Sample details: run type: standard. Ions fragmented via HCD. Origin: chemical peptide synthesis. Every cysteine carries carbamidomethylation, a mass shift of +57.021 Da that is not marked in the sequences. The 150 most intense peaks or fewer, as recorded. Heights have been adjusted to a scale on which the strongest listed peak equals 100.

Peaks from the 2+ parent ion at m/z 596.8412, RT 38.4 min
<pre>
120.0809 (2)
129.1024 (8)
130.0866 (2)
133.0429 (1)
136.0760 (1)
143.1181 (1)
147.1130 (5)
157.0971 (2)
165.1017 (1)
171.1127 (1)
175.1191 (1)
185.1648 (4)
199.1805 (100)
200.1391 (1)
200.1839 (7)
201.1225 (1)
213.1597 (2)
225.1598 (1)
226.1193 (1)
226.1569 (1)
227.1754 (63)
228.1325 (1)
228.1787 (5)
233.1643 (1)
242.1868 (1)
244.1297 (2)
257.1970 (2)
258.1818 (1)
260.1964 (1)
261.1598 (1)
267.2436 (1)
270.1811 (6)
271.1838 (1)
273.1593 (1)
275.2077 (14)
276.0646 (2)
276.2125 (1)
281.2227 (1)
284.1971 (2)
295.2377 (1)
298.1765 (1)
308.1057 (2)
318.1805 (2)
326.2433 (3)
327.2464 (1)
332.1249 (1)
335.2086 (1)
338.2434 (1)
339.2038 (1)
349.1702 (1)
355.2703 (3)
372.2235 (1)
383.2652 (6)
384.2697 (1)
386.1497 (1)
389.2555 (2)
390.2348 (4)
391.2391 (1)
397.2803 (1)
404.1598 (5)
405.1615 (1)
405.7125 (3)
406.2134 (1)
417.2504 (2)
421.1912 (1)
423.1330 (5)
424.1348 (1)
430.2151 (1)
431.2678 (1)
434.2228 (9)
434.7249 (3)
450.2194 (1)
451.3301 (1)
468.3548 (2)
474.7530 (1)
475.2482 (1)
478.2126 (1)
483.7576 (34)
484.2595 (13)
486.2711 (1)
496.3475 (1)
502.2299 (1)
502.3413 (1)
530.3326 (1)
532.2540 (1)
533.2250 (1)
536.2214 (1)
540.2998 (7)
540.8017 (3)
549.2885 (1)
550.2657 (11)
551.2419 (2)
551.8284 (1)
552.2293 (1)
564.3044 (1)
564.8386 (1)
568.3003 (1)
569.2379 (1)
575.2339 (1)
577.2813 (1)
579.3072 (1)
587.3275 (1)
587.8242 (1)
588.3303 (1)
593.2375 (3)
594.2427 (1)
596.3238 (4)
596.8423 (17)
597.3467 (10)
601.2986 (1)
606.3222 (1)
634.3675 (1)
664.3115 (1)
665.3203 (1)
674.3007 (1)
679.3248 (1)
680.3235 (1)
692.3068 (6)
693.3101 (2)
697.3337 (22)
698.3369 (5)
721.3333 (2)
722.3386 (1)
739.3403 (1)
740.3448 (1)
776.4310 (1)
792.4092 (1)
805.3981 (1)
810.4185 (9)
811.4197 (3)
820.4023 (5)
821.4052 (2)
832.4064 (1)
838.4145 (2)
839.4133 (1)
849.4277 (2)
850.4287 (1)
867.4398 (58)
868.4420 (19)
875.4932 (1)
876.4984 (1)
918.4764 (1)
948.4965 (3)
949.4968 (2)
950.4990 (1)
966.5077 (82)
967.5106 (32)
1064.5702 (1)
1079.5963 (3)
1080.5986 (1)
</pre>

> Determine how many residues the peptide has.
Residue count: 10.

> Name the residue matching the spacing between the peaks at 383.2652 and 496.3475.
A residue mass of 113.0841, that of leucine or isoleucine (L/I), matches the observed gap of 113.0823.

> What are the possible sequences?
LIVGLFCDKK
Estimated probability: 0.99

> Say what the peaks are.
* 199.1805 = a2
* 966.5077 = y8
* 227.1754 = b2
* 867.4398 = y7
* 483.7576 = y8^2+
* 967.5106 = y8 isotope
* 697.3337 = y5
* 868.4420 = y7 isotope
* 596.8423 = precursor^2+
* 275.2077 = y2
* 484.2595 = y8^2+ isotope
* 550.2657 = y4
* 597.3467 = precursor^2+ isotope
* 810.4185 = y6
* 434.2228 = y7^2+
* 129.1024 = y1-H2O
* 200.1839 = a2 isotope
* 540.2998 = y9^2+
* 270.1811 = IVG internal
* 383.2652 = b4
* 698.3369 = y5 isotope
* 404.1598 = CDK internal
* 147.1130 = y1
* 228.1787 = b2 isotope
* 423.1330 = FCD internal
* 390.2348 = y3
* 185.1648 = IV-CO internal
* 1079.5963 = y9
* 405.7125 = y6^2+
* 948.4965 = y8-H2O
* 326.2433 = b3
* 434.7249 = y7^2+ isotope
* 540.8017 = y9^2+ isotope
* 355.2703 = a4
* 811.4197 = y6 isotope
* 849.4277 = y7-H2O
* 276.0646 = CD internal
* 308.1057 = FC internal
* 130.0866 = y1-NH3
* 120.0809 = imm F
* 949.4968 = y8-H2O isotope
* 213.1597 = IV internal
* 257.1970 = y2-H2O
* 318.1805 = GLF internal
* 244.1297 = DK internal
* 468.3548 = a5
* 157.0971 = VG internal
* 417.2504 = VGLF internal
* 1080.5986 = y9 isotope
* 532.2540 = y4-H2O
* 679.3248 = y5-H2O
* 478.2126 = GLFC internal
* 536.2214 = LFCD internal
* 276.2125 = y2 isotope
* 496.3475 = b5
* 406.2134 = y6^2+ isotope
* 349.1702 = y5^2+
* 474.7530 = y8-H2O^2+
* 372.2235 = y3-H2O
* 918.4764 = b8
* 850.4287 = y7-H2O isotope
* 384.2697 = b4 isotope
* 405.1615 = CDK internal isotope
* 233.1643 = LF-CO internal
* 261.1598 = LF internal
* 133.0429 = imm C(cam)
* 171.1127 = GL internal
* 143.1181 = GL-CO internal
* 421.1912 = LFC internal
* 271.1838 = IVG internal isotope
* 950.4990 = y8-H2O 2nd isotope
* 680.3235 = y5-H2O isotope
* 475.2482 = y8-NH3^2+
* 424.1348 = FCD internal isotope
* 258.1818 = y2-NH3
* 391.2391 = y3 isotope
* 792.4092 = y6-H2O
* 327.2464 = b3 isotope

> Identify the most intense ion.
m/z 199.1805: a2, the first 2 residues (LI), charge 1+, minus CO.

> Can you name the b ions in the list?
b2, b3, b4, b5 and b8.

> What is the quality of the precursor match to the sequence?
The calculated m/z comes out at 596.8416, for an error of -0.6 ppm.